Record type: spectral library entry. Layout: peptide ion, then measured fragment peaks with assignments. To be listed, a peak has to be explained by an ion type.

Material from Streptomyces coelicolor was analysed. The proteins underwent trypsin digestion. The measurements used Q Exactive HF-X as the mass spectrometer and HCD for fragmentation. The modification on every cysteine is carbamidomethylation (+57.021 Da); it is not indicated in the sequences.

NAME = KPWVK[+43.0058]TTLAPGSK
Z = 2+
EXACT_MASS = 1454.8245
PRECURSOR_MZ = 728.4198
129.102=23 "y1-H2O",
130.087=4 "y1-NH3",
147.113=9 "y1",
155.081=4 "internal-PG",
208.144=3 "b2-H2O",
209.126=4 "b2-NH3",
216.134=5 "y2-H2O",
226.155=19 "b2",
234.144=12 "y2",
242.113=7 "internal-PGS",
256.145=5 "internal-PW-CO",
284.138=16 "internal-PW",
291.166=7 "y3",
370.208=9 "y4-H2O",
383.206=9 "internal-PWV",
388.218=100 "y4",
394.223=5 "b3-H2O",
412.235=8 "b3",
459.255=16 "y5",
511.303=12 "b4",
572.341=5 "y6",
664.376=7 "y12²⁺",
673.386=5 "y7",
719.418=7 "precursor-H2O²⁺",
719.910=15 "precursor-NH3²⁺",
774.435=16 "y8",
884.498=3 "b7",
945.535=5 "y9",
997.586=4 "b8",
1027.586=4 "y10-NH3",
1044.598=5 "y10",
1051.584=5 "b9-NH3",
1068.623=10 "b9",
1230.683=4 "y11"
END
Conf.: 0.90

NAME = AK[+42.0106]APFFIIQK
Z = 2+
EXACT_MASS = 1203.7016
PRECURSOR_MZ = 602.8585
120.081=11 "imm. F",
126.091=100 "imm. K(ac)-NH3",
129.102=11 "y1-H2O",
130.086=4 "y1-NH3",
141.103=3 "internal-AP-CO",
143.118=3 "imm. K(ac)",
147.113=8 "y1",
169.097=2 "internal-AP",
214.155=8 "a2",
217.133=5 "internal-PF-CO",
225.123=15 "b2-NH3",
242.149=82 "b2",
245.128=11 "internal-PF",
257.162=5 "y2-H2O",
258.144=7 "y2-NH3",
261.158=4 "internal-FI",
275.171=7 "y2",
295.144=2 "internal-FF",
313.186=28 "b3",
316.165=2 "internal-APF",
388.254=16 "y3",
392.196=27 "internal-PFF",
408.227=2 "internal-FFI",
446.768=6 "y7²⁺",
463.234=7 "internal-APFF",
501.339=6 "y4",
505.281=24 "internal-PFFI",
618.365=11 "internal-PFFII",
648.408=8 "y5",
704.376=2 "b6",
746.423=4 "internal-PFFIIQ",
795.476=6 "y6",
817.465=3 "b7",
892.528=30 "y7",
963.565=21 "y8"
END
Conf.: 0.99